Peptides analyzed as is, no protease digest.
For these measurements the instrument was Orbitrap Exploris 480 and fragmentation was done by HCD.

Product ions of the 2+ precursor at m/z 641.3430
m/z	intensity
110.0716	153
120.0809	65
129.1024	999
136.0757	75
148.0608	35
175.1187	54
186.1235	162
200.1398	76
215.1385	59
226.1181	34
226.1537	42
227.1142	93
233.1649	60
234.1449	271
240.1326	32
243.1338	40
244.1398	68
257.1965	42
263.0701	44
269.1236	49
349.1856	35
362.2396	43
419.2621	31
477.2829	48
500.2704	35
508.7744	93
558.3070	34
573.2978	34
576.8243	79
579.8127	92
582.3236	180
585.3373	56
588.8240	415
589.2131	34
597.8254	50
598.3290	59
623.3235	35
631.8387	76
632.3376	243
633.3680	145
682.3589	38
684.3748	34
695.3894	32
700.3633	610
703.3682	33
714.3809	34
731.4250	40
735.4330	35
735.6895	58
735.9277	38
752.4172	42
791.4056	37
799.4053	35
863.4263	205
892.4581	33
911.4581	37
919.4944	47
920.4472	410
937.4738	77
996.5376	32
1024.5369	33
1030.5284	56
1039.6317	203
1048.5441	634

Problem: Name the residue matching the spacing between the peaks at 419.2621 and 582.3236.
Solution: The residue mass of tyrosine (Y) is 163.0633, which matches the gap of 163.0615.

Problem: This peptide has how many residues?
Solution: 11 amino acid residues.

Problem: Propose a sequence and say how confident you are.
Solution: ERLSVDYGKKS
Estimated probability: 0.99

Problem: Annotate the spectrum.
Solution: [(136.0757, "imm(Y)"), (186.1235, "internal GK"), (234.1449, "y2"), (257.1965, "internal KK"), (269.1236, "b2-NH3"), (349.1856, "internal YGK"), (362.2396, "y3"), (419.2621, "y4"), (477.2829, "internal YGKK"), (576.8243, "y10^2"), (579.8127, "b10-H2O^2"), (582.3236, "y5"), (585.3373, "b5"), (588.8240, "b10^2"), (632.3376, "precursor-H2O^2"), (682.3589, "b6-H2O"), (700.3633, "b6"), (863.4263, "b7"), (892.4581, "a8"), (920.4472, "b8"), (996.5376, "y9"), (1030.5284, "b9-H2O"), (1048.5441, "b9")]

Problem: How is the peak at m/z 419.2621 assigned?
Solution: mz=419.2621; ion=y4; description=the last 4 residues (GKKS), charge 1+

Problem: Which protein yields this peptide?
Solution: Tubulin alpha-1A chain (TUBA1A, Q71U36, Homo sapiens), residues 155 to 165; the same sequence is also encoded elsewhere (other genes: 4).